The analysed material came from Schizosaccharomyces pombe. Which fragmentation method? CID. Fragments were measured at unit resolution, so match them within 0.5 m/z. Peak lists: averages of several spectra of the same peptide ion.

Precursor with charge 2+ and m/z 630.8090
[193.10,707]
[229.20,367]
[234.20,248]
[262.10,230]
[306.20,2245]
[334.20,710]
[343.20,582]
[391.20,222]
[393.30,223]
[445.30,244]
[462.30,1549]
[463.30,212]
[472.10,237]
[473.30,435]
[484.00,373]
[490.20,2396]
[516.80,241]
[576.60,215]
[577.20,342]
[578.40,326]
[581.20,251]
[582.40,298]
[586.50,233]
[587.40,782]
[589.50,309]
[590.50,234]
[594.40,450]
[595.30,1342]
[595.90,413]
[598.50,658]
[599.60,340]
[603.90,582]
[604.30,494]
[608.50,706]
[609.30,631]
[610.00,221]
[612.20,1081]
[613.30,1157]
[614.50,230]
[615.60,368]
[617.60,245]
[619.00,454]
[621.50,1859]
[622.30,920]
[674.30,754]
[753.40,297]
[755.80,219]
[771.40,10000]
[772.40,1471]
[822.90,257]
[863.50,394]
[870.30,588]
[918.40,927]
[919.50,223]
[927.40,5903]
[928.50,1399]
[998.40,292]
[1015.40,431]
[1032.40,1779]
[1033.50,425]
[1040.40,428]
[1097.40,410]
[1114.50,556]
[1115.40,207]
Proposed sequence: VENFPSPDEVK
Confidence: confident
Bond coverage: 5 of 10
Species: Schizosaccharomyces pombe
Order not fixed by the main ion series: V1-E2, P5-E9
Annotation:
[193.10,707] "n/a"
[229.20,367] "n/a"
[234.20,248] "n/a"
[262.10,230] "n/a"
[306.20,2245] "n/a"
[334.20,710] "n/a"
[343.20,582] "b3"
[391.20,222] "n/a"
[393.30,223] "n/a"
[445.30,244] "n/a"
[462.30,1549] "a4"
[463.30,212] "n/a"
[472.10,237] "n/a"
[473.30,435] "n/a"
[484.00,373] "n/a"
[490.20,2396] "y4 or b4"
[516.80,241] "y9^2"
[576.60,215] "n/a"
[577.20,342] "n/a"
[578.40,326] "n/a"
[581.20,251] "n/a"
[582.40,298] "n/a"
[586.50,233] "n/a"
[587.40,782] "n/a"
[589.50,309] "n/a"
[590.50,234] "n/a"
[594.40,450] "n/a"
[595.30,1342] "n/a"
[595.90,413] "n/a"
[598.50,658] "n/a"
[599.60,340] "n/a"
[603.90,582] "n/a"
[604.30,494] "n/a"
[608.50,706] "n/a"
[609.30,631] "n/a"
[610.00,221] "n/a"
[612.20,1081] "n/a"
[613.30,1157] "n/a"
[614.50,230] "n/a"
[615.60,368] "n/a"
[617.60,245] "n/a"
[619.00,454] "n/a"
[621.50,1859] "prec-H2O^2"
[622.30,920] "n/a"
[674.30,754] "n/a"
[753.40,297] "n/a"
[755.80,219] "n/a"
[771.40,10000] "y7"
[772.40,1471] "y7+i"
[822.90,257] "n/a"
[863.50,394] "n/a"
[870.30,588] "n/a"
[918.40,927] "y8"
[919.50,223] "y8+i"
[927.40,5903] "n/a"
[928.50,1399] "n/a"
[998.40,292] "b9-NH3"
[1015.40,431] "b9"
[1032.40,1779] "y9"
[1033.50,425] "y9+i"
[1040.40,428] "n/a"
[1097.40,410] "b10-NH3"
[1114.50,556] "b10"
[1115.40,207] "b10+i"